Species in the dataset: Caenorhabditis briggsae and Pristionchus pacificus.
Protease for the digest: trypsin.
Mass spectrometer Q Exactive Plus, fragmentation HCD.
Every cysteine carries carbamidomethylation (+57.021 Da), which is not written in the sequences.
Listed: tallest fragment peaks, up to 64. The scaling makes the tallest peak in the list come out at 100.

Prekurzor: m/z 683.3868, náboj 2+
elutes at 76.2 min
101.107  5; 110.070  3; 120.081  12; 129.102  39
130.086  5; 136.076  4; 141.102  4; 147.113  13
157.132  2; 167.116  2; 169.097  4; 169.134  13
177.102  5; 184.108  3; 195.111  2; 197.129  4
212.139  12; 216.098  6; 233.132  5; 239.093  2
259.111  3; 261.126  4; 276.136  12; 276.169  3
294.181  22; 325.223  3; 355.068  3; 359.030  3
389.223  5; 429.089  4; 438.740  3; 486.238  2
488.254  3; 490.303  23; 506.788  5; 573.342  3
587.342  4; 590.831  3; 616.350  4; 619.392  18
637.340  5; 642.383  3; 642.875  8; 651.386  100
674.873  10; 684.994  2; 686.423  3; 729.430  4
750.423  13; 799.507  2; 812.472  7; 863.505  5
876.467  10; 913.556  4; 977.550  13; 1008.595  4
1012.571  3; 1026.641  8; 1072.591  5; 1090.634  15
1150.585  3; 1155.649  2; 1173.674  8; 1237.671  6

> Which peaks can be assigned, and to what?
{"147.113": "y1", "294.181": "y2", "490.303": "y4", "637.340": "y5", "750.423": "y6", "863.505": "y7", "977.550": "y8", "1090.634": "y9", "1237.671": "y10", "276.136": "b2", "389.223": "b3", "616.350": "b5", "729.430": "b6", "876.467": "b7", "438.740": "b7(2+)", "1072.591": "b9", "129.102": "y1-H2O", "130.086": "y1-NH3", "276.169": "y2-H2O", "573.342": "y5-CH4SO", "686.423": "y6-CH4SO", "799.507": "y7-CH4SO", "913.556": "y8-CH4SO", "1026.641": "y9-CH4SO", "1173.674": "y10-CH4SO", "212.139": "b2-CH4SO", "259.111": "b2-NH3", "325.223": "b3-CH4SO", "486.238": "b4-NH3", "812.472": "b7-CH4SO", "1008.595": "b9-CH4SO", "101.107": "a1", "651.386": "prec-CH4SO(2+)", "674.873": "prec-NH3(2+)", "488.254": "int M[+15.9949]INI", "120.081": "Imm-F"}

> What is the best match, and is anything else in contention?
KM[+15.9949]INILM[+15.9949]PVFK 0.99

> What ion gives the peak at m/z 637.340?
The peak at m/z 637.340 is the ion y5, which here means the last 5 residues (MPVFK), charge 1+.